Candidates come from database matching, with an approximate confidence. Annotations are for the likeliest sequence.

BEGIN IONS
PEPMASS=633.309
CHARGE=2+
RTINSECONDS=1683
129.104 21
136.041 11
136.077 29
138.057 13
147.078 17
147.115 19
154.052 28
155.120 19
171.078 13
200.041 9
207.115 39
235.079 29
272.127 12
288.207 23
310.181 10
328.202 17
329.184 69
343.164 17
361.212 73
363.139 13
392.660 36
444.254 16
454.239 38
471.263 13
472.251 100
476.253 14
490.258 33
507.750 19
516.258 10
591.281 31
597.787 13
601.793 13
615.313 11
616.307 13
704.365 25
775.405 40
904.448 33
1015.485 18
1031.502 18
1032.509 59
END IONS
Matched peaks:
m/z 129.104: y1-H2O+
m/z 136.077: imm(Y)
m/z 147.115: y1+
m/z 207.115: a2+
m/z 310.181: y2+
m/z 516.258: y9++
m/z 597.787: y10++
m/z 1031.502: y9+
Call: AYGNNAHDIYK
Match confidence: moderate, 70%

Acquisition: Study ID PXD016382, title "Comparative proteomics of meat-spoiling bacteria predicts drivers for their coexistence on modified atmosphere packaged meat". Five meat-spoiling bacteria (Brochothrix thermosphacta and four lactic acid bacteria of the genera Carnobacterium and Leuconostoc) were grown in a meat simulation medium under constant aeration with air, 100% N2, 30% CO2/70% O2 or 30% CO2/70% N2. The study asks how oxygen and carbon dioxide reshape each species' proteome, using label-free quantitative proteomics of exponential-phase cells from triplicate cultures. Protein cleavage by trypsin. How were the spectra acquired? On Q Exactive HF-X, using HCD.